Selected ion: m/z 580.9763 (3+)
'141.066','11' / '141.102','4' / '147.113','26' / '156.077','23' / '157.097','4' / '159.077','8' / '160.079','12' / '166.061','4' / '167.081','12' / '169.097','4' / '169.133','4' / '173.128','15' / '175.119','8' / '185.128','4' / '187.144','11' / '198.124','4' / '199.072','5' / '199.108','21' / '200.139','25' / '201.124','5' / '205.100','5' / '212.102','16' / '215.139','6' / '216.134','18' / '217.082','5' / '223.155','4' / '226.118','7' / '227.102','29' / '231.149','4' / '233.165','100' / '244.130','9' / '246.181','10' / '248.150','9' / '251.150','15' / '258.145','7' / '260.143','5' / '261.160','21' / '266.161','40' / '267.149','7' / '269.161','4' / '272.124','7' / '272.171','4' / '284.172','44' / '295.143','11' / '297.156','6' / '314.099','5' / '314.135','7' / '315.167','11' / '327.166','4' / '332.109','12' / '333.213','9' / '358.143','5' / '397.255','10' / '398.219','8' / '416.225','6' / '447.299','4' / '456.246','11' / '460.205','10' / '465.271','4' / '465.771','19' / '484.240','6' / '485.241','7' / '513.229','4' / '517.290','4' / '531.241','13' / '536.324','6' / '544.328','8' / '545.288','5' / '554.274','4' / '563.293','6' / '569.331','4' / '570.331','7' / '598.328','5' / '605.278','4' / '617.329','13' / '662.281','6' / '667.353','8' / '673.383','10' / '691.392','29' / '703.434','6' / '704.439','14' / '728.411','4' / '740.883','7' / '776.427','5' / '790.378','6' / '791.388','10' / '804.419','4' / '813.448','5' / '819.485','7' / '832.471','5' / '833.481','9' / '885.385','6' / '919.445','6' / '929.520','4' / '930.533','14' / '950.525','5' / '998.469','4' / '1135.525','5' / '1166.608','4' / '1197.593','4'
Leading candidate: FIAKDTDMKFFIHK
Certainty: 99%
Competing matches: -
Molecular formula: C83H125N19O20S; Calculated monoisotopic mass: 1739.9069 Da; Precursor error: +0.1 ppm; Explained intensity: 37%; Measured neutral mass: 1739.907 Da; Order not fixed by the main ion series: F1-I2, A3-D5, T6-D7
Ion assignments:
y1	147.113
a2	233.165
b2	261.160
y2-H2O	266.161
y2	284.172
int DTD-H2O	314.099
int AKD	315.167
int DTD	332.109
y3	397.255
int FIH	398.219
int KDTD	460.205
int KFFI	536.324
y4	544.328
int FFIH	545.288
y5	691.392
y12++	740.883
b7	791.388
y6	819.485
y7	950.525
y9	1166.608
b10	1197.593
Probably mixed in: ASAPESGLLSKV, charge 2, m/z 579.82; its peaks: b2 159.077, y2 246.181, b4 327.166, y3 333.213, y7 703.434, y8 832.471

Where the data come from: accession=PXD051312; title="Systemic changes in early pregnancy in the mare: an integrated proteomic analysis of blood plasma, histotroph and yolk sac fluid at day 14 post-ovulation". The material is from Equus caballus. The enzyme used for digestion was trypsin. Tandem mass spectra were obtained by HCD.